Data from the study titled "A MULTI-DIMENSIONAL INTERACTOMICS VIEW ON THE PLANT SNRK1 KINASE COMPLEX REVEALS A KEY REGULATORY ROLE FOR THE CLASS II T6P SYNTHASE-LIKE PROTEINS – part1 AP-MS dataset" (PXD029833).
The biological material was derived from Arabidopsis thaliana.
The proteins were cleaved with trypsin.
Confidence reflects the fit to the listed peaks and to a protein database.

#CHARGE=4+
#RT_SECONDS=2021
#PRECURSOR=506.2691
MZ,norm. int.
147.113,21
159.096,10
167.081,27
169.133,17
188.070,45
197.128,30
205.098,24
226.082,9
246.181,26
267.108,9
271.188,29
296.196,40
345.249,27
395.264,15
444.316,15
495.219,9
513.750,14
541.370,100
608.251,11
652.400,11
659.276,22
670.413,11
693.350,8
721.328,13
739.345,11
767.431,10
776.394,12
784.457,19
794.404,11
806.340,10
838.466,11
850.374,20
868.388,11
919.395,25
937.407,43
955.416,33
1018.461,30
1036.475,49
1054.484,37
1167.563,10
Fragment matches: y(1) = 147.113; int(PV-CO) = 169.133; int(PV) = 197.128; y(2) = 246.181; y(5) 2+ = 271.188; int(PVV) = 296.196; y(3) = 345.249; int(PVVV) = 395.264; y(4) = 444.316; int(DHLE) = 495.219; y(5) = 541.370; b(5)-H2O = 608.251; y(6)-H2O = 652.400; y(6) = 670.413; b(6)-H2O = 721.328; b(6) = 739.345; y(14) 2+ = 767.431; y(7) = 784.457; y(8)-NH3 = 838.466; b(7)-H2O = 850.374; b(7) = 868.388; b(8)-H2O = 937.407; b(8) = 955.416; b(9)-H2O = 1036.475; b(9) = 1054.484; b(10) = 1167.563
Proposed peptide: EMLDHLESVLANEPVVVK
Certainty: confident, 99%
Modifications: none
Elemental formula: C89H148N22O29S
Precursor mass error: -1.5 ppm
Bonds covered: 13 of 17